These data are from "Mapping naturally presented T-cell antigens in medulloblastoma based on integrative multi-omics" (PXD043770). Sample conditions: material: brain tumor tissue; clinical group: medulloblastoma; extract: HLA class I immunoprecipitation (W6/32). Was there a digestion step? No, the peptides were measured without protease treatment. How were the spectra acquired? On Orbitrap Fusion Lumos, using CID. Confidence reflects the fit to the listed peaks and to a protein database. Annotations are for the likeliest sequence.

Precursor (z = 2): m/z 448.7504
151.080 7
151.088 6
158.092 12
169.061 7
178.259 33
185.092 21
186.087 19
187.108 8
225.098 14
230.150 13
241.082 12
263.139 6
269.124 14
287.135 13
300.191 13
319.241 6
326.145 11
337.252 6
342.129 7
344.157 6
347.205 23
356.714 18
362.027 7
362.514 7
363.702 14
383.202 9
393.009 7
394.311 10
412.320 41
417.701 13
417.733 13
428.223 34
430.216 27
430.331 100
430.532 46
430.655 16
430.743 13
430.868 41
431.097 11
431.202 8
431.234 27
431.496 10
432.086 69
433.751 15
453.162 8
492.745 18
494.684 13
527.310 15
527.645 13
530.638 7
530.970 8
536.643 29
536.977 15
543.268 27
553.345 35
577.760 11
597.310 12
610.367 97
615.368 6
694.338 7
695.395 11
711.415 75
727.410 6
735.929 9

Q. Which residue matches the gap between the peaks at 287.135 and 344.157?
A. The step is 57.022; glycine (G) has residue mass 57.021 and matches it.

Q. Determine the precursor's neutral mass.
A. 895.486 Da, i.e. (m/z − 1.00728) × 2.

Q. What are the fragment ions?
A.
- 300.191: y3 +PAL
- 553.345: y5 +PR
- 610.367: y6 +G
- 711.415: y7 +T
- 186.087: b2 +NA
- 287.135: b3 +T
- 344.157: b4 +G
- 597.310: b6 +PR
- 383.202: b8(2+) +PA
- 347.205: y7-18(2+)
- 169.061: b2-17
- 269.124: b3-18
- 326.145: b4-18
- 158.092: a2

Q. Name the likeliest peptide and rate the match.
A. NATGPRPAL
Confidence: secure, 99%